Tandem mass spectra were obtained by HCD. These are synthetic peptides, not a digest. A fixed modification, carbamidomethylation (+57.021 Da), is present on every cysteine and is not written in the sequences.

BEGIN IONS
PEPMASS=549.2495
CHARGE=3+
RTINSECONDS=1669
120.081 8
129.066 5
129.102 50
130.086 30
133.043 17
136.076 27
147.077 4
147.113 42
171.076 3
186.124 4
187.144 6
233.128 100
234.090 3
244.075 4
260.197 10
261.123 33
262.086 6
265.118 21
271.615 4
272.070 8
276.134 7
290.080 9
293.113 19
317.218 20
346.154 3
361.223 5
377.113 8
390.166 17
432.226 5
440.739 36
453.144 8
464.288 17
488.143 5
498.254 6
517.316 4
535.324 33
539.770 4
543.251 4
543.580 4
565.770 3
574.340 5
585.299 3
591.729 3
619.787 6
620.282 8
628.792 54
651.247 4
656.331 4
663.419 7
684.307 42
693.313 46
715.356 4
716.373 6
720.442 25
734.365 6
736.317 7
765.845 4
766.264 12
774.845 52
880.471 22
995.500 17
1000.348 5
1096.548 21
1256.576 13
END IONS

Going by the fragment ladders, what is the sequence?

From precursor m/z 549.2495 and charge 3+, the neutral mass comes to 1644.727 Da.

y series from the C-terminal end, starting value H2O + H+ (19.018):
y1 147.113: +128.095 = K
y2 260.197: +113.084 = L/I
y3 317.218: +57.021 = G
y4 464.288: +147.070 = F
y5 535.324: +71.036 = A
y6 663.419: +128.095 = K
y7 720.442: +57.023 = G
y8 880.471: +160.029 = C(+57.02)
y9 995.500: +115.029 = D
y10 1096.548: +101.048 = T
y11 1256.576: +160.028 = C(+57.02)
Taking the last y ion from MH+ leaves 389.16 = a gap, left open

b series from the N-terminal end, starting value H+ (1.007):
b2 261.123: +260.116 = possibly L/I + M(+15.99), or P + Y
b3 390.166: +129.043 = E
b5 651.247: +261.081 = possibly C(+57.02) + T, or M(+15.99) + N
b6 766.264: +115.017 = D

Sequence with mass gaps: {260.116}ECTDCGKAFGLK. L stands for leucine or isoleucine, which have the same mass.

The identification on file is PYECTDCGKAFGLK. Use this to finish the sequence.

260.116 Da is PY, whose residues add up to 260.116.
Whole peptide: calculated 1644.728 Da, measured 1644.727.

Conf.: secure
Fragment ions:
ion	m/z
a2	233.128
y11²⁺	628.792
y13²⁺	774.845
y1-H2O	129.102
y12²⁺	693.313
y12-H2O²⁺	684.307
y1	147.113
y8²⁺	440.739
y5	535.324
b2	261.123
y1-NH3	130.086
immonium Y	136.076
y7	720.442
y8	880.471
int. YE-CO	265.118
y10	1096.548
y3	317.218
int. YE	293.113
b3	390.166
y4	464.288
immonium C(cam)	133.043
y9	995.500
y11	1256.576
b6	766.264
y2	260.197
int. EC	290.080
int. YEC	453.144
int. EC-H2O	272.070
y11-NH3²⁺	620.282
immonium F	120.081
int. CTD	377.113
y6	663.419
int. AFG	276.134
int. CT	262.086
y9²⁺	498.254
y11-H2O²⁺	619.787
y8-NH3²⁺	432.226
parent-NH3³⁺	543.580
y10-H2O²⁺	539.770
int. GK	186.124
int. CT-H2O	244.075
b5	651.247
y13-H2O²⁺	765.845
parent-H2O³⁺	543.251
int. CGK	346.154
b10²⁺	591.729
int. CT-CO	234.090